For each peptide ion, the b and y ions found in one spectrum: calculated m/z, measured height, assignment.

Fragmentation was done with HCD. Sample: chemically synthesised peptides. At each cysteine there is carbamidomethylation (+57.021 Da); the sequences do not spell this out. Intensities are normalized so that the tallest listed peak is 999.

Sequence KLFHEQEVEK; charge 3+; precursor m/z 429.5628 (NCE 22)
{147.1128, 230} [y1]
{242.1863, 20} [b2]
{263.6605, 90} [b4 2+]
{276.1554, 80} [y2]
{316.6661, 10} [y5 2+]
{328.1818, 120} [b5 2+]
{375.2238, 90} [y3]
{381.1874, 60} [y6 2+]
{392.2110, 60} [b6 2+]
{449.7169, 300} [y7 2+]
{456.7323, 150} [b7 2+]
{504.2664, 170} [y4]
{506.2665, 150} [b8 2+]
{523.2511, 480} [y8 2+]
{526.3137, 110} [b4]
{570.7878, 260} [b9 2+]
{579.7931, 999} [y9 2+]
{632.3250, 120} [y5]
{655.3562, 20} [b5]
{761.3676, 150} [y6]
{898.4265, 30} [y7]
{912.4574, 30} [b7]
{1011.5258, 10} [b8]

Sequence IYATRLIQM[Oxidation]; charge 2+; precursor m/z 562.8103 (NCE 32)
{166.0532, 280} [y1]
{277.1547, 230} [b2]
{294.1118, 100} [y2]
{348.1918, 30} [b3]
{407.1959, 10} [y3]
{605.3406, 110} [b5]
{676.3810, 50} [y5]
{718.4246, 160} [b6]
{777.4287, 190} [y6]
{831.5087, 230} [b7]
{848.4658, 999} [y7]
{959.5673, 190} [b8]
{1011.5292, 360} [y8]

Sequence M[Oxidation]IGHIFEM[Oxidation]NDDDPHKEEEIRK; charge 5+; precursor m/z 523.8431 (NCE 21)
{389.2156, 999} [y9 3+]
{427.5580, 91} [y10 3+]
{465.9003, 45} [y11 3+]
{496.2224, 45} [b8 2+]
{542.2569, 45} [y13 3+]
{583.3198, 91} [y9 2+]
{591.2687, 45} [y14 3+]
{725.7843, 136} [b12 2+]

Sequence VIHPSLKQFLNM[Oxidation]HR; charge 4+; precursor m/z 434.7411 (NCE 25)
{175.1190, 60} [y1]
{213.1598, 100} [b2]
{230.1103, 10} [y3 2+]
{287.1317, 30} [y4 2+]
{312.1779, 60} [y2]
{343.6738, 20} [y5 2+]
{350.2187, 140} [b3]
{417.2080, 50} [y6 2+]
{459.2133, 40} [y3]
{462.9152, 390} [y11 3+]
{481.2373, 40} [y7 2+]
{508.6015, 999} [y12 3+]
{525.8083, 30} [b9 2+]
{534.3035, 20} [b5]
{545.2847, 30} [y8 2+]
{546.2962, 110} [y13 3+]
{573.2562, 120} [y4]
{582.3504, 10} [b10 2+]
{601.8268, 30} [y9 2+]
{645.3428, 90} [y10 2+]
{647.3875, 20} [b6]
{686.3403, 50} [y5]
{693.8692, 539} [y11 2+]
{775.4825, 20} [b7]
{833.4087, 50} [y6]
{961.4672, 20} [y7]

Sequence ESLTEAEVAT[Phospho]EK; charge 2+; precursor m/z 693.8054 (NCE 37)
{147.1128, 579} [y1]
{217.0819, 999} [b2]
{276.1554, 400} [y2]
{330.1660, 140} [b3]
{528.2065, 150} [y4]
{627.2750, 330} [y5]
{827.3546, 599} [y7]
{956.3972, 250} [y8]
{1057.4449, 360} [y9]

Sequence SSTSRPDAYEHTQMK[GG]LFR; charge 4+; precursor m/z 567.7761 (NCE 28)
{175.0713, 130} [b2]
{175.1190, 20} [y1]
{322.1874, 40} [y2]
{339.2083, 10} [y4 2+]
{435.2714, 40} [y3]
{519.2817, 40} [y7 2+]
{587.8111, 40} [y8 2+]
{635.9844, 20} [y14 3+]
{652.3324, 30} [y9 2+]
{664.9951, 250} [y15 3+]
{677.4093, 30} [y4]
{698.6777, 999} [y16 3+]
{727.6884, 360} [y17 3+]
{731.3318, 90} [b7]
{769.3826, 50} [y11 2+]
{808.4498, 60} [y5]
{875.4225, 30} [y13 2+]
{936.5084, 60} [y6]
{1037.5560, 60} [y7]

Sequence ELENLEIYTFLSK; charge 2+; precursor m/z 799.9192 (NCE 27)
{147.1128, 50} [y1]
{234.1448, 230} [y2]
{243.1339, 300} [b2]
{347.2289, 160} [y3]
{372.1765, 100} [b3]
{486.2195, 150} [b4]
{494.2973, 180} [y4]
{595.3450, 280} [y5]
{599.3035, 180} [b5]
{678.8559, 10} [y11 2+]
{728.3461, 70} [b6]
{735.3979, 10} [y12 2+]
{758.4083, 689} [y6]
{841.4302, 20} [b7]
{871.4924, 639} [y7]
{1000.5350, 999} [y8]
{1105.5411, 10} [b9]
{1113.6190, 260} [y9]
{1227.6620, 310} [y10]
{1356.7046, 240} [y11]

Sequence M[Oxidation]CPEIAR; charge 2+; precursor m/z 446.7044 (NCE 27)
{175.1190, 40} [y1]
{246.1561, 50} [y2]
{293.1714, 150} [y5 2+]
{308.0733, 210} [b2]
{359.2401, 60} [y3]
{373.1867, 20} [y6 2+]
{488.2827, 50} [y4]
{585.3355, 999} [y5]
{745.3661, 70} [y6]

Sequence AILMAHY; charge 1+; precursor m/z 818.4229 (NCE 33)
{185.1284, 210} [b2]
{298.2125, 410} [b3]
{319.1401, 999} [y2]
{390.1772, 320} [y3]
{429.2530, 120} [b4]
{500.2901, 110} [b5]
{521.2177, 260} [y4]
{634.3018, 150} [y5]
{637.3490, 210} [b6]